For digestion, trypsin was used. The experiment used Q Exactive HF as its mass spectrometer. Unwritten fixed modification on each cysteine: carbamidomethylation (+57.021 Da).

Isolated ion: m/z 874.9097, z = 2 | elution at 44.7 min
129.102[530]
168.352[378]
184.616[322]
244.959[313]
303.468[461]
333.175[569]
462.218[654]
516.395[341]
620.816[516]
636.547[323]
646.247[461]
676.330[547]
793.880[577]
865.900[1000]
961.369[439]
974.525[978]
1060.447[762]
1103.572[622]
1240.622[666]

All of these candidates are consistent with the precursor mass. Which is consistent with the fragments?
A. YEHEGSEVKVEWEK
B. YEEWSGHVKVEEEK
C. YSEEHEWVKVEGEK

Candidate C: YSEEHEWVKVEGEK. Tally of matched b and y ions: 0 for A, 0 for B and 9 for C.

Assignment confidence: 99%
Explained peaks: 129.10 y1-H2O | 333.18 y3 | 462.22 y4 | 620.82 y10++ | 646.25 b5 | 676.33 y11-H2O++ | 865.90 parent-H2O++ | 961.37 b7 | 974.53 y8 | 1060.45 b8 | 1103.57 y9 | 1240.62 y10